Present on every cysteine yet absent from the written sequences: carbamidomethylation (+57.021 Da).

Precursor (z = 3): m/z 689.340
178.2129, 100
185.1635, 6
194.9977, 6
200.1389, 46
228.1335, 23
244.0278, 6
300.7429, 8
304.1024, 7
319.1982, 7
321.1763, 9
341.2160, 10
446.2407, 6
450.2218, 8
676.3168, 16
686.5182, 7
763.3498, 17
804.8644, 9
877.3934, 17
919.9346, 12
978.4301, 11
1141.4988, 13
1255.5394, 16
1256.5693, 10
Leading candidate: NILVEK[GG]NYTNSPEESSK
Confidence in the match: 99%
Modified residues: a diglycine remnant of ubiquitin on K6
Elemental formula: C87H140N24O34
Monoisotopic mass: 2064.9964 Da
Cleavages seen: 10 of 16
Protein's organism: Homo sapiens
Observed mass: 2064.998 Da
Residues whose order the peaks leave open: N1-I2, V4-K6, P12-E13, S15-K17
Interpreted peaks: 200.1389 = a2, 228.1335 = b2, 763.3498 = y7, 877.3934 = y8, 676.3168 = y6, 1255.5394 = y11, 1141.4988 = y10, 919.9346 = y15++, 978.4301 = y9, 341.2160 = b3, 321.1763 = y3, 804.8644 = y13-H2O++, 450.2218 = y4

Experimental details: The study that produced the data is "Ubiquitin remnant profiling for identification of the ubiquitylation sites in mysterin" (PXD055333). Species: Homo sapiens. The proteins underwent trypsin digestion. Instrument: Orbitrap Fusion Lumos, HCD.